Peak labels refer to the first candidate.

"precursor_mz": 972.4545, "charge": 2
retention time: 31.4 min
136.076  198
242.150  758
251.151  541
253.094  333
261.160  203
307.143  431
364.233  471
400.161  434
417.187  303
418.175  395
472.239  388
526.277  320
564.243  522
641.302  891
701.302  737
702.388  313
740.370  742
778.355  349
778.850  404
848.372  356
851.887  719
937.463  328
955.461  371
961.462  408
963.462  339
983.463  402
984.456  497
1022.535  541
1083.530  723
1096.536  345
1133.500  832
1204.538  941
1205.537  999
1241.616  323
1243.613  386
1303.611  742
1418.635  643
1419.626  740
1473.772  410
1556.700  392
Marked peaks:
y2 307.143
y4 564.243
y5 701.302
y6 848.372
y7 961.462
y9 1133.500
y10 1204.538
y11 1303.611
y12 1418.635
y13(2+) 778.355
y14(2+) 851.887
b2 242.150
b4 526.277
b5 641.302
b6 740.370
b9 983.463
b10 1096.536
b11 1243.613
y3-NH3 418.175
a9 955.461
parent-H2O(2+) 963.462
internal HD 253.094
internal IF 261.160
internal FHD 400.161
y13(2+) 13C 778.850
y10 13C 1205.537
Peptide: LQFHDVAGDIFHQ[+0.9840]QC[+57.0215]K
Estimated probability: 0.75
Could also be: LQFHDVAGDIFHQQ[+0.9840]C[+57.0215]K 0.25
The doubt is over which residue is modified.
Protein's organism: Homo sapiens

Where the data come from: The sample was sourced from Homo sapiens. Experimental condition: run type: fraction series; strain: MHCC97H; material: cells; health: hepatocellular carcinoma; method: Q Exactive, data-dependent LC-MS/MS; fraction: fraction 8. Fragmentation was done with HCD.